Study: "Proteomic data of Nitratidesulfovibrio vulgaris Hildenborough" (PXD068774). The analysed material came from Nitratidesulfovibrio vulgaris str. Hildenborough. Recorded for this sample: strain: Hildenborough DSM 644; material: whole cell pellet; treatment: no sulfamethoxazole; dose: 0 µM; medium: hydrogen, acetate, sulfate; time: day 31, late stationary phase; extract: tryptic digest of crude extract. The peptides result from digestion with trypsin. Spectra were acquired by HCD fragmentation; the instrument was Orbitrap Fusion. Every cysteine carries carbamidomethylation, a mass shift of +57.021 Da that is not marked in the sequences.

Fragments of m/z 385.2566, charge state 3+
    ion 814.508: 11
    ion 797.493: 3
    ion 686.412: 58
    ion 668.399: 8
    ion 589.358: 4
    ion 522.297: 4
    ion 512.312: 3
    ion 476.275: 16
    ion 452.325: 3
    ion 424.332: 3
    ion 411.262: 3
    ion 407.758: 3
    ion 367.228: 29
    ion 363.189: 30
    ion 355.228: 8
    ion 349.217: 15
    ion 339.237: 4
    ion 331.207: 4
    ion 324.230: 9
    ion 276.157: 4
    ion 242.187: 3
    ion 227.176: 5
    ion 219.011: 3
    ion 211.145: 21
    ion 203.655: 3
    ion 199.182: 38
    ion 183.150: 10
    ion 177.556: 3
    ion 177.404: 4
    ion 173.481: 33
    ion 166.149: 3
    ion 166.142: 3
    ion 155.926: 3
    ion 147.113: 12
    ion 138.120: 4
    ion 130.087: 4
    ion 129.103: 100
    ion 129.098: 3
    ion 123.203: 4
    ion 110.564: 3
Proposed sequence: ILIKPLISEK
Confidence in the match: very high, 99%
PTMs: none; Explained intensity: 64%; Bond coverage: 8 of 9; Protein: Large ribosomal subunit protein uL23 (rplW, Q72CH8); Taxon: Nitratidesulfovibrio vulgaris; Order not fixed by the main ion series: none
Ions assigned: 129.103 [y1-H2O], 130.087 [y1-NH3], 147.113 [y1], 199.182 [a2], 227.176 [b2], 276.157 [y2], 324.230 [int(PLI)], 363.189 [y3], 407.758 [y7^2], 411.262 [int(PLIS)], 452.325 [int(LIKP)], 476.275 [y4], 589.358 [y5], 668.399 [y6-H2O], 686.412 [y6], 814.508 [y7]